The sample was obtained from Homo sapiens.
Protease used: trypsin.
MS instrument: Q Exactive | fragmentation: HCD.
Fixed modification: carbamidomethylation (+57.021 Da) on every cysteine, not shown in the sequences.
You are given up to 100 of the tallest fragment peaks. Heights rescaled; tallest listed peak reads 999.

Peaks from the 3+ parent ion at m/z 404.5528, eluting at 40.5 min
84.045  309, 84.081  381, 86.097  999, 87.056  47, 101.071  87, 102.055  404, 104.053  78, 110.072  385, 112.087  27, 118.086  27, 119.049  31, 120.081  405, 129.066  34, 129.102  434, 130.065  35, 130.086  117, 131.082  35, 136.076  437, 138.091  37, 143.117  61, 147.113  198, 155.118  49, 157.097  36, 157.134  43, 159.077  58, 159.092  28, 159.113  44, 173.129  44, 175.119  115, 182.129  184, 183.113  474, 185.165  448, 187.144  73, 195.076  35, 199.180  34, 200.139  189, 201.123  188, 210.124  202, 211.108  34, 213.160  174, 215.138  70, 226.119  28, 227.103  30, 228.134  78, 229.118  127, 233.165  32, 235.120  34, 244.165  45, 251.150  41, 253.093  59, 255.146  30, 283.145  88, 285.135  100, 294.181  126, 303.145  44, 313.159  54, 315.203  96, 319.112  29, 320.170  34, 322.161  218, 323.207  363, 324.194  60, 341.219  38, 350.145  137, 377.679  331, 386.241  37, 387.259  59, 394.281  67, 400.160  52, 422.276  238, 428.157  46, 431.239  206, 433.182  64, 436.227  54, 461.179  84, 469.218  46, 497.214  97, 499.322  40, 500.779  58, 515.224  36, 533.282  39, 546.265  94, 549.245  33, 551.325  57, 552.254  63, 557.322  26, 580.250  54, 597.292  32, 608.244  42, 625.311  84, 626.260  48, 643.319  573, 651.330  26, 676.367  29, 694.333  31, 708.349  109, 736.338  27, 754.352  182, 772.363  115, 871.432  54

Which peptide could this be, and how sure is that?
QVLVEPDHFK (prob. 99%)

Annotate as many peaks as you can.
ion	m/z
imm. E-H2O	84.05
imm. K-NH3	84.08
imm. L/I	86.10
a_1	101.07
imm. E	102.06
imm. H	110.07
imm. F	120.08
y_1-H2O	129.10
y_1-NH3	130.09
y_1	147.11
int(VL-CO)	185.17
a_2	200.14
int(VE-CO)	201.12
b_2-H2O	210.12
b_2-NH3	211.11
int(VL)	213.16
int(EP)	227.10
b_2	228.13
int(VE)	229.12
int(DH)	253.09
int(HF)	285.14
y_2	294.18
y_5-H2O^2+	313.16
y_5^2+	322.16
b_3-H2O	323.21
b_3-NH3	324.19
b_3	341.22
int(PDH)	350.15
y_6-H2O^2+	377.68
int(DHF)	400.16
b_4-H2O	422.28
y_3	431.24
int(PDHF)	497.21
y_4	546.27
b_5-H2O	551.33
y_5-H2O	625.31
y_5	643.32
y_6-H2O	754.35
y_6	772.36
y_7	871.43

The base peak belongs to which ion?
Peak at m/z 86.097, assigned imm. L/I: the immonium ion of leucine or isoleucine.

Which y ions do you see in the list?
y1, y2, y3, y4, y5, y6 and y7.

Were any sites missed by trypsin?
No missed sites.

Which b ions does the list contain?
b2 and b3.